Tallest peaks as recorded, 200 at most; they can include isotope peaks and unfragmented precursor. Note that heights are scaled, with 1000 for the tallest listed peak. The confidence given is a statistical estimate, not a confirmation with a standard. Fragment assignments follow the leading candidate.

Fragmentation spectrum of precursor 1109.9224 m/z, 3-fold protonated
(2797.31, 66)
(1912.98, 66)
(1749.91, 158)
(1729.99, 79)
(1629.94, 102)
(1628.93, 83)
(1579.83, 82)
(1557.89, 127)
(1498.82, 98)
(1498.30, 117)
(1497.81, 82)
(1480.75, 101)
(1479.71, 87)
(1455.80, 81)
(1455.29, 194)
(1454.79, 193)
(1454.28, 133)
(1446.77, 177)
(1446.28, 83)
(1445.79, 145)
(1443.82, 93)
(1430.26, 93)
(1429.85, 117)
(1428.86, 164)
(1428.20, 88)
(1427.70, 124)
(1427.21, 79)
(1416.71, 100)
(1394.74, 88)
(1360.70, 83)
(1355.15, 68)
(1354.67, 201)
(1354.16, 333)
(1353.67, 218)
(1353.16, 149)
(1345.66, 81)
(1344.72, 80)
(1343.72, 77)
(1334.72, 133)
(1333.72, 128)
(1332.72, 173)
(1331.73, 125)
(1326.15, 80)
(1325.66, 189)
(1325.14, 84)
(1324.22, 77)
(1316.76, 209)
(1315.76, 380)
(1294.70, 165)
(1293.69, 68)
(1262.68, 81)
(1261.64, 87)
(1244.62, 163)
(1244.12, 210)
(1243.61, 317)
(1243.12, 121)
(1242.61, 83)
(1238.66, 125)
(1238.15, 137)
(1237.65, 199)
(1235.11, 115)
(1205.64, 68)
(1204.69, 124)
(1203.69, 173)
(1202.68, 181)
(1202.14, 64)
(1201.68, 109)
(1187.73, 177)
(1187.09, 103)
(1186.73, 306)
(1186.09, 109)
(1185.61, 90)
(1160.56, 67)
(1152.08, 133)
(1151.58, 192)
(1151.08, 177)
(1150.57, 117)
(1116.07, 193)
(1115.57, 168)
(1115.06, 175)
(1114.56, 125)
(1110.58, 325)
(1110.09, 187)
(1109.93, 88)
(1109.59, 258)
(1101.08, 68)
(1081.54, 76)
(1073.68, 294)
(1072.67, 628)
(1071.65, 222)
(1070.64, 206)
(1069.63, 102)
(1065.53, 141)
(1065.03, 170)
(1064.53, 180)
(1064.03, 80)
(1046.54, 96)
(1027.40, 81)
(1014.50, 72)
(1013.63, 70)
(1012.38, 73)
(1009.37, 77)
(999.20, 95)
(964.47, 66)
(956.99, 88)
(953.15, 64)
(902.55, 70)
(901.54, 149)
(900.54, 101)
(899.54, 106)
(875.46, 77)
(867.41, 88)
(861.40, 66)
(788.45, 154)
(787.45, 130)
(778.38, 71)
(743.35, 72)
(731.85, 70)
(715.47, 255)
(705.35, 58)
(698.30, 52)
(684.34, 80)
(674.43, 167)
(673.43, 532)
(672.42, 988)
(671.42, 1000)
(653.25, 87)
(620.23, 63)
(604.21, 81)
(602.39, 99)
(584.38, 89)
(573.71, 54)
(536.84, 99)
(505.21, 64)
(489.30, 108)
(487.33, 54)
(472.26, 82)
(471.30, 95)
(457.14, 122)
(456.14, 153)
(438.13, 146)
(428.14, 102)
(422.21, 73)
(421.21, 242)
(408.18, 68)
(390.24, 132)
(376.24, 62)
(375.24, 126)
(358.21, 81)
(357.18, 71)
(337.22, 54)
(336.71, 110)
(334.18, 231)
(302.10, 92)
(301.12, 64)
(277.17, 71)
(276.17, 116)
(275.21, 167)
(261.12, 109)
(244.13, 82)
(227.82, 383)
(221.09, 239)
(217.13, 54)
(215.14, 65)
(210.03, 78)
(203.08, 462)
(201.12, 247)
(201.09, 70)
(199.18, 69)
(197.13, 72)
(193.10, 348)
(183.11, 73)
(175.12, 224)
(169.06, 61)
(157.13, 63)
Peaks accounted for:
mz,ion
275.21,y2 +KK
390.24,y3 +D
489.30,y4 +V
602.39,y5 +L
715.47,y6 +L
1072.67,y9 +PFI
536.84,y9^2+
1186.73,y10 +N
1315.76,y11 +E
1428.86,y12 +L
1557.89,y13 +E
1628.93,y14 +A
1729.99,y15 +T
1324.22,y23^2+
1454.28,y25^2+ +PY
1497.81,y26^2+ +S
221.09,b2 +GY
334.18,b3 +I
421.21,b4 +S
743.35,b13^2+
471.30,y4-18
584.38,y5-18
203.08,b2-18
193.10,a2
357.18,internal LEN
358.21,internal PFI
472.26,internal NPFI
487.33,internal FILL
422.21,b4 iso1
1073.68,y9 iso1
1187.73,y10 iso1
1316.76,y11 iso1
1429.85,y12 iso1
1454.79,y25^2+ iso1
1455.29,y25^2+ iso2
1455.80,y25^2+ iso3
1498.30,y26^2+ iso1
1629.94,y14 iso1
Leading candidate: GYISPYFANKQDTLTAELENPFILLVDKK
How sure: 99%
Modifications: none; Elemental formula: C155H239N35O46; Theoretical neutral mass: 3326.7438 Da; Intensity explained: 26%; Measured neutral mass: 3326.745 Da

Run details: For digestion, trypsin was used. The instrument used was Orbitrap Exploris 240.